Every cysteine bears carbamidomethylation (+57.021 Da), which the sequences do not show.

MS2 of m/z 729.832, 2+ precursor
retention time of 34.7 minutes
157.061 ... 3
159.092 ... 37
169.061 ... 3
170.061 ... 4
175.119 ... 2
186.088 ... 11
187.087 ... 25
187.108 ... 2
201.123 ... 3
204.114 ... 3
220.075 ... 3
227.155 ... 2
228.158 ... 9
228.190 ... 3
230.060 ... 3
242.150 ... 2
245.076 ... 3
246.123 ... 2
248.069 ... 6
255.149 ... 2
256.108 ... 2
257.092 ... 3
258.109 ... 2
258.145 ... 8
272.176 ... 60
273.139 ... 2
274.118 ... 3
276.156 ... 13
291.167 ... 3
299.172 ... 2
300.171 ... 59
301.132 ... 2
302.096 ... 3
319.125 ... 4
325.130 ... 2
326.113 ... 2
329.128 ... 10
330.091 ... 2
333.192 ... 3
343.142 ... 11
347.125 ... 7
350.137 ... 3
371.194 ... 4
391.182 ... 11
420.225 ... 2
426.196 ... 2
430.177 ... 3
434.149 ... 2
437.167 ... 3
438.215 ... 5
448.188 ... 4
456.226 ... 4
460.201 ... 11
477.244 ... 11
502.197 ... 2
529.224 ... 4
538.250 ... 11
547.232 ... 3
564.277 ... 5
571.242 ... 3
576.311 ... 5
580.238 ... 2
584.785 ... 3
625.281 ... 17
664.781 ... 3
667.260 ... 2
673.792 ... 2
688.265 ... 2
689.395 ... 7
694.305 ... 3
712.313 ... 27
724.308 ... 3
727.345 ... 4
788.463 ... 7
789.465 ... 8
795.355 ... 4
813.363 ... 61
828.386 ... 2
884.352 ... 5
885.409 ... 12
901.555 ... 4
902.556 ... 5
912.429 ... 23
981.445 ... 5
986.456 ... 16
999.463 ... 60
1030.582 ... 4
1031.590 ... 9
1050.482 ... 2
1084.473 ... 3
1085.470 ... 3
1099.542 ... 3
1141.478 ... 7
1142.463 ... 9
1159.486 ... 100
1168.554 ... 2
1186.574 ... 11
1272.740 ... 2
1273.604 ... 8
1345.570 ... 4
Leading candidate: LWCSVTSSFDEK (99%)
Intensity explained: 65%
Cleavages seen: 10 of 11
Residues whose order the peaks leave open: E11-K12
Fragment matches: y10 = 1159.486, y7 = 813.363, y9 = 999.463, a2 = 272.176, b2 = 300.171, immonium W = 159.092, y6 = 712.313, y8 = 912.429, y5 = 625.281, y2 = 276.156, y3 = 391.182, b3 = 460.201, y4 = 538.250, y10-17 = 1142.463, y2-18 = 258.145, y10-18 = 1141.478, CS internal = 248.069, y9-18 = 981.445, b4-18 = 529.224, CSVT internal = 448.188, y11 = 1345.570, y7-18 = 795.355, CS-28 internal = 220.075, SSFD internal = 437.167, SFD internal = 350.137, b4 = 547.232, y6-18 = 694.305, CS-18 internal = 230.060, y10-18^2 = 571.242, VT internal = 201.123, y11-17^2 = 664.781, DE internal = 245.076, b9-18 = 1050.482, WCS internal = 434.149, SV internal = 187.108
Likely interfering peptide: GQIQEIVLVGGSTR, 2+, precursor 728.91. Ions: y1 = 175.119, b2 = 186.088, b3 = 299.172, y5 = 477.244, y6 = 576.311, y7 = 689.395, y8 = 788.463, y10 = 1030.582

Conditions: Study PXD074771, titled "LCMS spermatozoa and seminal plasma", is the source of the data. The sample comes from Equus caballus. The sample: material: spermatozoa (semen pellet). Enzyme: trypsin. Acquisition details: instrument Q Exactive HF, fragmentation HCD.